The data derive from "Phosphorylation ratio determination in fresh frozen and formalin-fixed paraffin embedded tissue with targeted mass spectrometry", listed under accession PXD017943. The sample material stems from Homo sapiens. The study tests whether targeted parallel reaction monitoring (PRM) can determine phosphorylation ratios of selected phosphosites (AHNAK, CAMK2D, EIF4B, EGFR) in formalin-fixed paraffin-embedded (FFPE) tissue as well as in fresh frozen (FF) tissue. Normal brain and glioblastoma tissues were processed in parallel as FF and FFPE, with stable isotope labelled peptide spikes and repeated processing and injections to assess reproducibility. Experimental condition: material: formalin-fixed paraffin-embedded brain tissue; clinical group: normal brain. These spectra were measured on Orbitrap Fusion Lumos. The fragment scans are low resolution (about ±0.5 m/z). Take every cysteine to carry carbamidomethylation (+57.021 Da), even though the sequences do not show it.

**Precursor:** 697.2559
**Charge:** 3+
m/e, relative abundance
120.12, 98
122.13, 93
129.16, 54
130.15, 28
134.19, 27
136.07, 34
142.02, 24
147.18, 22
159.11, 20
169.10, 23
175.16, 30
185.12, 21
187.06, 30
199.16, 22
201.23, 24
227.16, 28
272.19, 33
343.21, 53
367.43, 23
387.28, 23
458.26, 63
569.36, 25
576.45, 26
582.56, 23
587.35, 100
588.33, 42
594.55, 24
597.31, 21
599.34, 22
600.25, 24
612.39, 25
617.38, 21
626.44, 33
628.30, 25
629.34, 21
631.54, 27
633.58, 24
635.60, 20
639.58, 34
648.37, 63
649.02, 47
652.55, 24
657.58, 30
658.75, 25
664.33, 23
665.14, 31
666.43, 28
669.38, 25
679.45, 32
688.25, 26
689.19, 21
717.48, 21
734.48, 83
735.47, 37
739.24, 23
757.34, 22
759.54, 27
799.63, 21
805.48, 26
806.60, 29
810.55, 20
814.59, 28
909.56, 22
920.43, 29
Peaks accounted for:
- 175.16: y1
- 272.19: y2
- 343.21: y3
- 458.26: y4
- 587.35: y5
- 734.48: y6
- 805.48: y7
- 920.43: y8
- 129.16: b2
- 597.31: b6
- 628.30: b7-H3PO4
- 757.34: b8-H3PO4
- 909.56: b18-H3PO4++
- 120.12: imm F
- 588.33: y5 isotope
- 735.47: y6 isotope
Potential peptides:
- GAGDT[Phospho]DEEGEEDAFEDAPR - 99%
PTMs: phosphorylation on T5
Molecular formula: C80H117N22O42P
Precursor mass error: +1.2 ppm
Species: Homo sapiens
Neutral mass: 2088.746 Da
Residues the ladder does not order: G1-A2, G3-D6, E7-E11